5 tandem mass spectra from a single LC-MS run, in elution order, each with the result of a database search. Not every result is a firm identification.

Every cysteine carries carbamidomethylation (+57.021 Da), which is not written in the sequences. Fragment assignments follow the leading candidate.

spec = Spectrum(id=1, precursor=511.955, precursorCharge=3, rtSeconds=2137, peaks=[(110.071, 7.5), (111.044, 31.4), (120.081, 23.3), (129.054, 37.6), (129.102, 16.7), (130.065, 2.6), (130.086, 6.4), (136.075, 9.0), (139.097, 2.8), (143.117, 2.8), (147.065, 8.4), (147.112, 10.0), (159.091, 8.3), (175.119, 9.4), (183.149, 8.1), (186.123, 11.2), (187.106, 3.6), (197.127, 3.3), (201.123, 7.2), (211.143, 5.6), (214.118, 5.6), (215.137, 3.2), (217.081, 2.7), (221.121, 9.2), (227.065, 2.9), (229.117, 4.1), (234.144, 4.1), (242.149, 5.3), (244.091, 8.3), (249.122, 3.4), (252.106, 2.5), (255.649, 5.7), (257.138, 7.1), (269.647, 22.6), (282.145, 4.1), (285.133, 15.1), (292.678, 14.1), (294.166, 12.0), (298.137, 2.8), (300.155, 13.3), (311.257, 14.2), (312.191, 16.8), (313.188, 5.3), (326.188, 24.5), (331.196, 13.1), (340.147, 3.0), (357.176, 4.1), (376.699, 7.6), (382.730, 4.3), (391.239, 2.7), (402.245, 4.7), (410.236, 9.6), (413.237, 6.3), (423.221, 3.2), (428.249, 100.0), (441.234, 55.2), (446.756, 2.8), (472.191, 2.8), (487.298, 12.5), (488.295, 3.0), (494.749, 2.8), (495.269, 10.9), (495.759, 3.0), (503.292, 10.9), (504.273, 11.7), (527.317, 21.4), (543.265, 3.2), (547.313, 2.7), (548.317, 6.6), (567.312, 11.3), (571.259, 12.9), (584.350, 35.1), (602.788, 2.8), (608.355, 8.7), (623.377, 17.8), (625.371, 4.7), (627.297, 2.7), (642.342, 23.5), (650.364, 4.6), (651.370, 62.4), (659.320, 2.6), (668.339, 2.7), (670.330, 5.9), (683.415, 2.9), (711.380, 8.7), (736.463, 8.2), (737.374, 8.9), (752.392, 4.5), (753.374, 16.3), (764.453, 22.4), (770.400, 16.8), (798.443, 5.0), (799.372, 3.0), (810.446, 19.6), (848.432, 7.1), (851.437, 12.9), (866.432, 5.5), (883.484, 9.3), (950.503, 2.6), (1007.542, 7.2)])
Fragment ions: 147.112 [y1 +K], 234.144 [y2 +S], 331.196 [y3 +P], 428.249 [y4 +P], 527.317 [y5 +V], 642.342 [y6 +D], 770.400 [y7 +Q], 883.484 [y8 +L], 547.313 [y10^2 +PL], 294.166 [b2 +RH], 441.234 [b3 +F], 221.121 [b3^2], 269.647 [b4^2 +P], 651.370 [b5 +L], 326.188 [b5^2], 764.453 [b6 +L], 382.730 [b6^2], 446.756 [b7^2 +Q], 1007.542 [b8 +D], 504.273 [b8^2], 129.102 [y1-H2O], 130.086 [y1-NH3], 313.188 [y3-H2O], 410.236 [y4-H2O], 255.649 [y5-NH3^2], 752.392 [y7-H2O], 753.374 [y7-NH3], 376.699 [y7-H2O^2], 423.221 [b3-H2O], 495.269 [b8-H2O^2], 495.759 [b8-NH3^2], 413.237 [a3], 623.377 [a5], 736.463 [a6], 183.149 [int. PL-CO], 197.127 [int. VP], 211.143 [int. PL], 242.149 [int. LQ], 244.091 [int. QD], 257.138 [int. HF-CO], 282.145 [int. PPS], 285.133 [int. HF], 357.176 [int. LQD], 567.312 [int. PLLQD], 110.071 [imm H], 120.081 [imm F]
Sequence: RHFPLLQDVPPSK
Confidence: 99%
Competing matches: n/a
Molecular formula: C71H112N20O18
Matched intensity: 60%
Protein's organism: Homo sapiens
Order not fixed by the main ion series: R1-H2

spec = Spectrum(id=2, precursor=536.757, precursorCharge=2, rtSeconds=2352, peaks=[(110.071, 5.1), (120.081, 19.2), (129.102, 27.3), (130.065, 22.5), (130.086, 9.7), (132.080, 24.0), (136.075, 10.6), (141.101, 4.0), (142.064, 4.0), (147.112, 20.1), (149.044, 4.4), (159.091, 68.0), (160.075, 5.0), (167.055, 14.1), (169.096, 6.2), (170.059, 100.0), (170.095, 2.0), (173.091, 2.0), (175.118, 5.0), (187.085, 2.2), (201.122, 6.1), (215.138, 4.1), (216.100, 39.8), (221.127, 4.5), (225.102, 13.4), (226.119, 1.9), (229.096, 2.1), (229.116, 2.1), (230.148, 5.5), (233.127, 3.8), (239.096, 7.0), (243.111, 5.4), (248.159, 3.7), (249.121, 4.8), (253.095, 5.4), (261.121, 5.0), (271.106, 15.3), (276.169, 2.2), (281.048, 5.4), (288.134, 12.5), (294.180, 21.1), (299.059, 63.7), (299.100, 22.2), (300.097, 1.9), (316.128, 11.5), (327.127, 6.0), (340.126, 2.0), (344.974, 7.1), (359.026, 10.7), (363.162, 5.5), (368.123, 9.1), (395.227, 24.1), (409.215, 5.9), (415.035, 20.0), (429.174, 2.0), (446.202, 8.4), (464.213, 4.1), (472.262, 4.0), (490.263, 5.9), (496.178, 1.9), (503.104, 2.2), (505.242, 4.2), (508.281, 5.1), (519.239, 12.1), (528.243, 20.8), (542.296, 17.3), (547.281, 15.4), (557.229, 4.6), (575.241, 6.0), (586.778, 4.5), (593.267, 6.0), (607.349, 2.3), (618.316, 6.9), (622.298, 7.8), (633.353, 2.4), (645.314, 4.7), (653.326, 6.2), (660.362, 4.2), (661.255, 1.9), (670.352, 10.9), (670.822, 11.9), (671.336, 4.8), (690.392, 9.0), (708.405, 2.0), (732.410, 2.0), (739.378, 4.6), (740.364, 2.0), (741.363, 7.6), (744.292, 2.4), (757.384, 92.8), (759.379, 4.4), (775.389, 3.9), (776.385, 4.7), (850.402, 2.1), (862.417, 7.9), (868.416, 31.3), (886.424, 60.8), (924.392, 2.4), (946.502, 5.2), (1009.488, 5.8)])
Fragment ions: 147.112 [y1 +K], 294.180 [y2 +F], 395.227 [y3 +T], 542.296 [y4 +F], 670.352 [y5 +Q], 757.384 [y6 +S], 886.424 [y7 +E], 316.128 [b2 +WE], 129.102 [y1-H2O], 130.086 [y1-NH3], 276.169 [y2-H2O], 653.326 [y5-NH3], 739.378 [y6-H2O], 740.364 [y6-NH3], 868.416 [y7-H2O], 661.255 [b5-NH3], 288.134 [a2], 528.243 [precursor-NH3^2], 363.162 [int. SQF], 464.213 [int. SQFT], 120.081 [imm F], 159.091 [imm W]
Sequence: WESQFTFK
Confidence: 99%
Competing matches: n/a
Molecular formula: C52H69N11O14
Matched intensity: 41%
Protein's organism: Homo sapiens
Order not fixed by the main ion series: none

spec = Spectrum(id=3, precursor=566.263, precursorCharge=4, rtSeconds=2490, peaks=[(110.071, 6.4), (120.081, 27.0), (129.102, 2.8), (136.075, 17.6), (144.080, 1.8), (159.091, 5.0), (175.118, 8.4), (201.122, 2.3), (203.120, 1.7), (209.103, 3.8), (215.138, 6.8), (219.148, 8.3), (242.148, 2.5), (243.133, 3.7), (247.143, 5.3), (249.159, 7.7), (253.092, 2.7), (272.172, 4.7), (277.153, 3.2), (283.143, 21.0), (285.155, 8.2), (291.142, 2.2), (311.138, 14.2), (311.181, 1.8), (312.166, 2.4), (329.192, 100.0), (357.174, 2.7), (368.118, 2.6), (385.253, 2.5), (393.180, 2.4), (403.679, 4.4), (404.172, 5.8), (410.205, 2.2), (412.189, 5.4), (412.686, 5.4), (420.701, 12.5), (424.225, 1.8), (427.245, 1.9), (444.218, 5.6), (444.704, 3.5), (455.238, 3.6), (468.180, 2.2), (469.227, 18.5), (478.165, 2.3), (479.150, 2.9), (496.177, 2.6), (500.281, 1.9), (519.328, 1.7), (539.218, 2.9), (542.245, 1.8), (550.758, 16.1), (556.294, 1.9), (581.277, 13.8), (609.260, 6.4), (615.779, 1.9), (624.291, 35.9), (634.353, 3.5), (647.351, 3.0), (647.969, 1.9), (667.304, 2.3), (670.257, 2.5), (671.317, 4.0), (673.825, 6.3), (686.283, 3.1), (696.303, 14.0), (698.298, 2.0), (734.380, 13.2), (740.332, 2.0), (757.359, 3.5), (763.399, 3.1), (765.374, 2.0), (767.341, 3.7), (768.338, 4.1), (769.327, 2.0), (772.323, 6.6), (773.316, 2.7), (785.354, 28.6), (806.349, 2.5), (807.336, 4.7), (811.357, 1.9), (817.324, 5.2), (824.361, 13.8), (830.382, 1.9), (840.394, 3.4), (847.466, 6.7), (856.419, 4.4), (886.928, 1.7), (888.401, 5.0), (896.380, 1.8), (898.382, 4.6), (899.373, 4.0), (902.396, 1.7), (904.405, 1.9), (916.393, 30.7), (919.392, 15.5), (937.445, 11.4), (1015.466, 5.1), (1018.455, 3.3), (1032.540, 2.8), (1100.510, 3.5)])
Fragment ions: 175.118 [y1 +R], 329.192 [y3 +PG], 444.218 [y4 +D], 581.277 [y5 +H], 291.142 [y5^2], 696.303 [y6 +D], 824.361 [y7 +Q], 412.686 [y7^2], 937.445 [y8 +L], 469.227 [y8^2], 1100.510 [y9 +Y], 550.758 [y9^2], 624.291 [y10^2 +F], 673.825 [y11^2 +V], 904.405 [y15^2], 247.143 [b2 +VF], 455.238 [b4 +AH], 671.317 [b6 +TD], 785.354 [b7 +N], 393.180 [b7^2], 916.393 [b8 +M], 1015.466 [b9 +V], 311.181 [y3-H2O], 312.166 [y3-NH3], 806.349 [y7-H2O], 807.336 [y7-NH3], 403.679 [y7-H2O^2], 404.172 [y7-NH3^2], 542.245 [y9-NH3^2], 615.779 [y10-NH3^2], 767.341 [b7-H2O], 898.382 [b8-H2O], 899.373 [b8-NH3], 219.148 [a2], 427.245 [a4], 757.359 [a7], 888.401 [a8], 209.103 [int. AH], 242.148 [int. LQ], 249.159 [int. YL-CO], 253.092 [int. DH], 277.153 [int. YL], 283.143 [int. FY-CO], 311.138 [int. FY], 357.174 [int. LQD], 368.118 [int. DHD], 410.205 [int. VFY], 468.180 [int. HTDN], 496.177 [int. QDHD], 110.071 [imm H], 120.081 [imm F], 136.075 [imm Y]
Sequence: VFAHTDNMVFYLQDHDPGR
Confidence: 99%
Competing matches: n/a
Molecular formula: C101H144N28O30S
Matched intensity: 73%
Protein's organism: Homo sapiens
Order not fixed by the main ion series: V1-F2, A3-H4, T5-D6, P17-G18

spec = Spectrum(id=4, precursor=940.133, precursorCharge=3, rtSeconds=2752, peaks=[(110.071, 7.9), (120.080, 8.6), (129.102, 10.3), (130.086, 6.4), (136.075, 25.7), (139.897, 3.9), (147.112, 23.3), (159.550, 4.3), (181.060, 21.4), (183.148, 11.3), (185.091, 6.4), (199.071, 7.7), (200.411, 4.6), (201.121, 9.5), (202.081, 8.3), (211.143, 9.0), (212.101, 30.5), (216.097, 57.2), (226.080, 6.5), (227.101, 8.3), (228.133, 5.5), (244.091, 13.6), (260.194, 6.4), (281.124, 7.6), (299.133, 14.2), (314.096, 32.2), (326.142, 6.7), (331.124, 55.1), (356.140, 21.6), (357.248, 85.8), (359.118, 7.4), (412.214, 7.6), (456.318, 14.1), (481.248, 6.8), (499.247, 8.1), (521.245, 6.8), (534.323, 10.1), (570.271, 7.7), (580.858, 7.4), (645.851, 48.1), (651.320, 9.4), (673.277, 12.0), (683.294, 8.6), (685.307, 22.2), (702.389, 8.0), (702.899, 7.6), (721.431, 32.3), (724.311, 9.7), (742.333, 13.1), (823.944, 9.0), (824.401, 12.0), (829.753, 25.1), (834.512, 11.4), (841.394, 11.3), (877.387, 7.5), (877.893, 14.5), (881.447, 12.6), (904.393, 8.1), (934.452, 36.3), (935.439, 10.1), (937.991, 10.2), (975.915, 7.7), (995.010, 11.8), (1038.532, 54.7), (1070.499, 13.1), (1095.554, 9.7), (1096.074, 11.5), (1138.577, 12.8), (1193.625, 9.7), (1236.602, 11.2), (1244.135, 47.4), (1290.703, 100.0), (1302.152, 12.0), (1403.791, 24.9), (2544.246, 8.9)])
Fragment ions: 147.112 [y1 +K], 260.194 [y2 +I], 357.248 [y3 +P], 456.318 [y4 +V], 721.431 [y6 +HQ], 834.512 [y7 +I], 1193.625 [y10 +NNM], 1290.703 [y11 +P], 645.851 [y11^2], 1403.791 [y12 +L], 702.389 [y12^2], 823.944 [y14^2 +QD], 881.447 [y15^2 +D], 937.991 [y16^2 +L], 995.010 [y17^2 +N], 1038.532 [y18^2 +S], 1138.577 [y20^2 +SL], 1244.135 [y22^2 +PN], 829.753 [y22^3], 216.097 [b2 +SQ], 331.124 [b3 +D], 742.333 [b7], 129.102 [y1-H2O], 130.086 [y1-NH3], 199.071 [b2-NH3], 314.096 [b3-NH3], 183.148 [int. LP-CO], 201.121 [int. SL], 202.081 [int. NS], 211.143 [int. LP], 212.101 [int. PN], 228.133 [int. NL], 244.091 [int. QD], 281.124 [int. PNS-H2O], 299.133 [int. PNS], 326.142 [int. PNN], 359.118 [int. DQD], 499.247 [int. PNSLS], 570.271 [int. PNNMI], 110.071 [imm H]
Sequence: SQDPNSLSNLDQDLPNNMIHQVPIK as its M+1 isotope
Confidence: 90%
Competing matches: n/a
Molecular formula: C119H193N35O42S
Matched intensity: 69%
Protein's organism: Homo sapiens
Order not fixed by the main ion series: S1-Q2, P4-N5, S6-L7, Q12-D13, N16-M18, H20-Q21

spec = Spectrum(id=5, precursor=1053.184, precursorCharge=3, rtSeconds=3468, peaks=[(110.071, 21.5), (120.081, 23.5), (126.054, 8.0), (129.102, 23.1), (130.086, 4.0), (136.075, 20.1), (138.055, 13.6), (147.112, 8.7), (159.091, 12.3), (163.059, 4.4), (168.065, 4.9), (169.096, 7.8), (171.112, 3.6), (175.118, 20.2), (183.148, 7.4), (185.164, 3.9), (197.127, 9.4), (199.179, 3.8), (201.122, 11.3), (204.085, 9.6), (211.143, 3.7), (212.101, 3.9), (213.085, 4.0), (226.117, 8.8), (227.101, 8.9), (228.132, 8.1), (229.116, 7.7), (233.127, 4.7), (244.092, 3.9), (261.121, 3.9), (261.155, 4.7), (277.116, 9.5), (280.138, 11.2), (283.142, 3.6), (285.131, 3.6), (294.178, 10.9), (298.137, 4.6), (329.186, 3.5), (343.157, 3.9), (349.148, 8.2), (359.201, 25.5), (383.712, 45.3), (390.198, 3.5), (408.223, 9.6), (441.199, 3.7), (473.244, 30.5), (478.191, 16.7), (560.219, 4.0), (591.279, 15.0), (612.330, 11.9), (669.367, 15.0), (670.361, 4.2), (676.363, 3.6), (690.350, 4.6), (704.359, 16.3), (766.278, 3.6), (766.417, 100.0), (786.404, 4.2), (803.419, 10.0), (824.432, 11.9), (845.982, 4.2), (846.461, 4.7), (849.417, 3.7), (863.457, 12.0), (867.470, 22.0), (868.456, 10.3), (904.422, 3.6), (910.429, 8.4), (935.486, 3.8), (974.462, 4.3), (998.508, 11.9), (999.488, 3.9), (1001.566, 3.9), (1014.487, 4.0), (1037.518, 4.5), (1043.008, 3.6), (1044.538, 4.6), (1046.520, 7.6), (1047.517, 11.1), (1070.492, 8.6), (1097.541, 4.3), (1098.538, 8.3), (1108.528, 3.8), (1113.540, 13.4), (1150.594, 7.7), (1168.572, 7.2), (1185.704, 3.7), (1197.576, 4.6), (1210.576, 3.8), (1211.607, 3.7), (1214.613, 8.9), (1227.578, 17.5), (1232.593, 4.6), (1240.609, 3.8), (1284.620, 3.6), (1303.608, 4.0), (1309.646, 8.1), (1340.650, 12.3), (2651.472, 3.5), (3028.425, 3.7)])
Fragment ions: 175.118 [y1 +R], 359.201 [y3 +PS], 473.244 [y4 +N], 669.367 [y6 +PV], 766.417 [y7 +P], 383.712 [y7^2], 867.470 [y8 +T], 998.508 [y9 +M], 1113.540 [y10 +D], 1227.578 [y11 +N], 1340.650 [y12 +L], 349.148 [b3 +NSF], 478.191 [b4 +E], 591.279 [b5 +I], 704.359 [b6 +L], 803.419 [b7 +V], 1046.520 [b9 +DQ], 1232.593 [b11 +SV], 786.404 [b7-NH3], 1214.613 [b11-H2O], 676.363 [a6], 1047.517 [precursor-NH3^3], 197.127 [int. PV], 212.101 [int. NP], 228.132 [int. NL], 244.092 [int. DQ], 277.116 [int. FE], 294.178 [int. PPV], 343.157 [int. VDQ], 390.198 [int. FEI], 408.223 [int. PPVN], 120.081 [imm F]
Sequence: NSFEILVDQSVVN(deam)SGNLLNDMTPPVNPSR
Confidence: 50%
Competing matches: NSFEILVDQSVVNSGN(deam)LLNDMTPPVNPSR 45%
Localization is not certain.
Protein's organism: Homo sapiens

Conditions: This one is from Homo sapiens. Fragmentation by HCD.